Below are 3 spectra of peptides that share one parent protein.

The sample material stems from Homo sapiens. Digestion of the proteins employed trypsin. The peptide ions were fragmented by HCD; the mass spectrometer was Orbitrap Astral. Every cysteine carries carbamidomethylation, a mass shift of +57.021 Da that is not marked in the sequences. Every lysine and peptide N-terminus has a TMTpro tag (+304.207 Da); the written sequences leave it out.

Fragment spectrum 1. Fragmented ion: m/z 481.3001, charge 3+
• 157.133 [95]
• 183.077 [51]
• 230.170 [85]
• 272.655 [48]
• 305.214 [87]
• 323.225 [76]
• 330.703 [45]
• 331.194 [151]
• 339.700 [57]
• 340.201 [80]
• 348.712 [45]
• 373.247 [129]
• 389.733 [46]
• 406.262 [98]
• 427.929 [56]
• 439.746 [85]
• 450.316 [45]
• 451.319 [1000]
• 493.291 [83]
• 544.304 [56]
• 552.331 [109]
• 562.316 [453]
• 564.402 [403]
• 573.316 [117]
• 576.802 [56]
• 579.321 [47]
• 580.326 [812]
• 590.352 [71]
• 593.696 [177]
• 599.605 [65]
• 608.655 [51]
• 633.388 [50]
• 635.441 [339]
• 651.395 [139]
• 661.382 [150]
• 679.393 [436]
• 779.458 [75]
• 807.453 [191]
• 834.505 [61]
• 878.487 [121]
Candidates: {"TSSVQALK": 0.99}
Matched peaks:
  305.214 whole tag
  406.262 b1
  451.319 y1
  493.291 b2
  552.331 a3
  562.316 b3-18
  564.402 y2
  580.326 b3
  635.441 y3
  651.395 a4
  661.382 b4-18
  679.393 b4
  779.458 a5
  807.453 b5
  878.487 b6

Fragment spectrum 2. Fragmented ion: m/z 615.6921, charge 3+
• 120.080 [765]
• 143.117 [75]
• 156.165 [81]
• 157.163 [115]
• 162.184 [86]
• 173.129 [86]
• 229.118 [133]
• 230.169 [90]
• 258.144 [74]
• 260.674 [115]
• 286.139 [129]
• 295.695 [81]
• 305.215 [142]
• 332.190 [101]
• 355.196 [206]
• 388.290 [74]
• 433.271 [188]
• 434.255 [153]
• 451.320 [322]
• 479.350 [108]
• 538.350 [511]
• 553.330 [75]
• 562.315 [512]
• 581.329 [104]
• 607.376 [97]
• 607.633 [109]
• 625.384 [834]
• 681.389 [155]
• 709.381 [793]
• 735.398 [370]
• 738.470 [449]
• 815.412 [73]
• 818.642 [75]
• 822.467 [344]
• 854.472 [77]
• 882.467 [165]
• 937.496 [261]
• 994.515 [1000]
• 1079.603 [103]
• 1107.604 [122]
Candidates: {"QEFIDGILSSK": 0.99}
Matched peaks:
  120.080 imm F
  229.118 int. ID
  260.674 y2-18^2
  286.139 int. IDG
  305.215 whole tag
  433.271 b1
  451.320 y1
  538.350 y2
  562.315 b2
  607.376 y3-18
  625.384 y3
  681.389 a3
  709.381 b3
  738.470 y4
  822.467 b4
  937.496 b5
  994.515 b6
  1079.603 a7
  1107.604 b7

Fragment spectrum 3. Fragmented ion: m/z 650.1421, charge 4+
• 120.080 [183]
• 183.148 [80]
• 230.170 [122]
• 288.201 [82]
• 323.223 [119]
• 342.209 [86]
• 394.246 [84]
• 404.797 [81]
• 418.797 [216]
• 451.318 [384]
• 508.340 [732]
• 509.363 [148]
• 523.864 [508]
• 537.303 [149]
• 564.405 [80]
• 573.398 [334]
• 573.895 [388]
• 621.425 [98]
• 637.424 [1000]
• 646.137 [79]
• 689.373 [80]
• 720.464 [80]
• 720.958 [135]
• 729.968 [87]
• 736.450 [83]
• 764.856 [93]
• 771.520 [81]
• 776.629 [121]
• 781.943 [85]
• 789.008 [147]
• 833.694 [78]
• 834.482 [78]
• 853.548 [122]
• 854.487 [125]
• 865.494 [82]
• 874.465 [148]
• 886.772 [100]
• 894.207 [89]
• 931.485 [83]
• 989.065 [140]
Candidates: {"KVPIVQPSFGAEDLGK": 0.99}
Matched peaks:
  120.080 imm F
  418.797 b2^2
  451.318 y1
  508.340 y2
  523.864 b4^2
  573.398 b5^2
  573.895 b5^2 13C
  621.425 y3
  637.424 b6^2
  720.464 b8-18^2
  720.958 b8-17^2
  736.450 y4
  865.494 y5
  989.065 b13^2

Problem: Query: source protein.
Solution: Dystonin (DST, Q03001).